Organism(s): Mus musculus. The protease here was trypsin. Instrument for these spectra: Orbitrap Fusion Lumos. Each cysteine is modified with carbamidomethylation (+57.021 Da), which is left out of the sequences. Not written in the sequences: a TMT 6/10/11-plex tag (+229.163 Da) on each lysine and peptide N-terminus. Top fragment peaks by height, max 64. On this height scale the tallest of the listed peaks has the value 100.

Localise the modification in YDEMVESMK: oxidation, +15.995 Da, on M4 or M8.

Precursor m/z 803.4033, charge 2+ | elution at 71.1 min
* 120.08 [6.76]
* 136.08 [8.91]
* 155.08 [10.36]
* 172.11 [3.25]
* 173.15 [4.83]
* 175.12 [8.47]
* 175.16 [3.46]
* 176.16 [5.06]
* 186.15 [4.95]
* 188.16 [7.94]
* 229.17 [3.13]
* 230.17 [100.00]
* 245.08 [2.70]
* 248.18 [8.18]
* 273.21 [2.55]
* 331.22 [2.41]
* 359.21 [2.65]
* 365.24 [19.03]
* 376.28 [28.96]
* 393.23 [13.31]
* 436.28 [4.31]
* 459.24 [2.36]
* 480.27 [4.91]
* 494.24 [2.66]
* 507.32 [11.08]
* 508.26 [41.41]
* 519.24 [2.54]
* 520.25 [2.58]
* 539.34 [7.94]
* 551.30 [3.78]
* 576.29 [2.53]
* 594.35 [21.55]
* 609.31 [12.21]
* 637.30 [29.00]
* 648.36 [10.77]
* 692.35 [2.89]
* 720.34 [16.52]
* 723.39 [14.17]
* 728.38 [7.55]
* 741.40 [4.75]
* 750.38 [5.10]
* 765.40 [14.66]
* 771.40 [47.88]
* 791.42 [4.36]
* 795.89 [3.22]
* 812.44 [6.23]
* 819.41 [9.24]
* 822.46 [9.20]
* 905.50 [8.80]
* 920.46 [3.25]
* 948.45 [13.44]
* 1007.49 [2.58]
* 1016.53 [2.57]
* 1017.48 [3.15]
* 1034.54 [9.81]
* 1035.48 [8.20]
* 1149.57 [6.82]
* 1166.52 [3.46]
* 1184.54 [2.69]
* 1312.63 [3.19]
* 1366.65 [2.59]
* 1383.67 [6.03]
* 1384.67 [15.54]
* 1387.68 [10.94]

The peptide is YDEM[Oxidation]VESMK, with the modification on M4. The observation of y2 at 507.32, y3 at 594.35 and y4 at 723.39 is consistent with M4 and inconsistent with M8.

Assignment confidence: confident, 99%
Peak labels: 136.08: immonium Y | 230.17: intact tag | 365.24: a1 | 376.28: y1 | 393.23: b1 | 480.27: a2 | 507.32: y2 | 508.26: b2 | 594.35: y3 | 609.31: a3 | 637.30: b3 | 720.34: b4-CH4SO | 723.39: y4 | 771.40: prec-CH4SO²⁺ | 819.41: b5-CH4SO | 822.46: y5 | 905.50: y6-CH4SO | 948.45: b6-CH4SO | 1034.54: y7-CH4SO | 1035.48: b7-CH4SO | 1149.57: y8-CH4SO | 1166.52: b8-CH4SO